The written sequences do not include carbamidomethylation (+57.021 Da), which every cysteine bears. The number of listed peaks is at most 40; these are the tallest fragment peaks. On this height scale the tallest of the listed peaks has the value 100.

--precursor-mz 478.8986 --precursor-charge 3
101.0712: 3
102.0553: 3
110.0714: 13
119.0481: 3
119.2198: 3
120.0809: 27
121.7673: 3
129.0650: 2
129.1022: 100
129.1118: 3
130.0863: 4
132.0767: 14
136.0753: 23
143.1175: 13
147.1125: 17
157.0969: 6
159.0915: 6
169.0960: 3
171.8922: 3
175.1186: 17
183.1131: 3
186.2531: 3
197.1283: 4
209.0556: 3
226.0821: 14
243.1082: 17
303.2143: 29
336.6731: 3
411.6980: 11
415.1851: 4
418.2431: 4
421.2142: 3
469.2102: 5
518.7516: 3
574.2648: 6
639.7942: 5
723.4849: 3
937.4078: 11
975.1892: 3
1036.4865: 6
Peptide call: GVNQVDSWMDKR
Est. probability: 99%
Mods: none
Calculated mass: 1433.6721 Da
Precursor error: +1.3 ppm
Explained intensity: 57%
Bonds covered: 7 of 11
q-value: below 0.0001
Neutral mass: 1433.674 Da
Annotated peaks:
101.0712: 3 immonium Q
102.0553: 3 ?
110.0714: 13 ?
119.0481: 3 ?
119.2198: 3 ?
120.0809: 27 ?
121.7673: 3 ?
129.0650: 2 ?
129.1022: 100 a2
129.1118: 3 immonium R
130.0863: 4 ?
132.0767: 14 ?
136.0753: 23 ?
143.1175: 13 ?
147.1125: 17 ?
157.0969: 6 b2
159.0915: 6 immonium W
169.0960: 3 ?
171.8922: 3 ?
175.1186: 17 y1
183.1131: 3 ?
186.2531: 3 ?
197.1283: 4 ?
209.0556: 3 ?
226.0821: 14 ?
243.1082: 17 int. NQ
303.2143: 29 y2
336.6731: 3 ?
411.6980: 11 y6(2+)
415.1851: 4 ?
418.2431: 4 y3
421.2142: 3 ?
469.2102: 5 y7(2+)
518.7516: 3 y8(2+)
574.2648: 6 y9-NH3(2+)
639.7942: 5 y10(2+)
723.4849: 3 ?
937.4078: 11 y7
975.1892: 3 ?
1036.4865: 6 y8

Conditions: The sample was obtained from Trichoplax sp. H2. Peptides were generated by digestion with trypsin. These are HCD spectra acquired on Q Exactive.